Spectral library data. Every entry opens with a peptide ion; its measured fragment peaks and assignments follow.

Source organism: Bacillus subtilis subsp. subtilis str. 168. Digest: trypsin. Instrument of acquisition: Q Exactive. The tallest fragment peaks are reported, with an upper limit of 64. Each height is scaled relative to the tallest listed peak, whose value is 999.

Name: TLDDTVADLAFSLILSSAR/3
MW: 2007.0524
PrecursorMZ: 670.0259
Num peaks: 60
101.071 35
102.055 47
103.054 43
104.053 105
106.951 38
107.187 41
110.072 788
120.081 999 immonium F
129.102 128
129.350 34
133.061 74
136.076 199
158.092 124 y_1-NH3
166.097 220
173.128 106 internal TV-CO
175.119 328 y_1
185.165 49
187.070 40 internal AD
187.145 803 a_2
194.093 39
195.088 174
199.180 77
201.124 142 internal TV
207.112 116 internal FS-CO
211.119 162
215.103 45
215.140 300 b_2
217.099 53 internal FS-H2O
217.134 37
235.107 144 internal FS
239.114 442
245.130 38
246.156 53 y_2
273.760 40
304.162 340
314.098 50
330.169 70 b_3
332.106 63
333.188 214 y_3
361.028 50
404.629 39
420.221 691 y_4
518.260 57
533.305 815 y_5
627.291 67
627.438 43
646.391 786 y_6
759.470 184 y_7
831.375 128 b_8
846.508 347 y_8
858.418 51
884.932 315
926.449 55 b_9-H2O
940.456 81
993.582 277 y_9
994.573 47
998.505 50
1064.608 83 y_10
1234.556 48
1584.669 46
Match confidence: 0.99

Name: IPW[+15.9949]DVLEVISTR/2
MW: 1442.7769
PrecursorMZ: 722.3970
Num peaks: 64
101.071 38
104.053 37
110.072 156
120.081 413
129.103 120
130.065 36
130.087 51
136.076 78
143.118 44
145.097 94
147.058 50
147.112 65
159.092 56 immonium W
166.062 36
169.133 43
171.113 36
173.092 53
173.129 44 internal IS-CO
175.087 365
175.119 186 y_1
183.113 128 internal IS-H2O
183.149 314 a_2
186.124 49
197.129 32
200.138 123
201.123 76 internal IS
204.135 45
211.145 147 b_2
219.149 42
228.134 52
235.108 47
251.150 78
266.161 38
270.156 96
272.140 294 internal PW[+15.9949]-CO
276.166 56 y_2
282.124 36
284.171 61
300.098 41
300.133 417 internal PW[+15.9949]
318.107 141 internal W[+15.9949]D
359.173 32
363.200 142 y_3
395.207 48 b_3-H2O
415.163 564 internal PW[+15.9949]D
476.284 151 y_4
486.233 85
514.231 188 internal PW[+15.9949]DV
575.355 204 y_5
599.319 33 a_5
627.312 56 b_5
665.858 135 y_11++
666.348 88
680.443 36
704.393 394 y_6
779.511 42
817.479 633 y_7
889.433 64
916.543 414 y_8
1031.572 999 y_9
1215.625 127 y_10-H2O
1233.646 619 y_10
1265.527 36
1330.695 72 y_11
Match confidence: 0.90

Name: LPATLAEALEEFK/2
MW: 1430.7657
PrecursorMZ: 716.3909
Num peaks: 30
103.194 110
110.072 196
120.081 999 immonium F
129.102 425 y_1-H2O
130.086 233 y_1-NH3
141.102 290 internal PA-CO
147.113 312 y_1
169.097 701 internal PA
182.462 120
183.149 573 a_2
186.375 122
205.779 112
211.144 451 b_2
235.101 126
252.134 355 internal PAT-H2O
252.310 123
254.322 117
270.144 558 internal PAT
282.182 123 b_3
294.179 480 y_2
365.219 311 b_4-H2O
380.471 129
383.228 252 b_4
423.225 147 y_3
665.356 215 y_5
865.446 206 y_7
936.467 907 y_8
1049.542 224 y_9
1150.592 403 y_10
1221.642 421 y_11
Match confidence: 0.99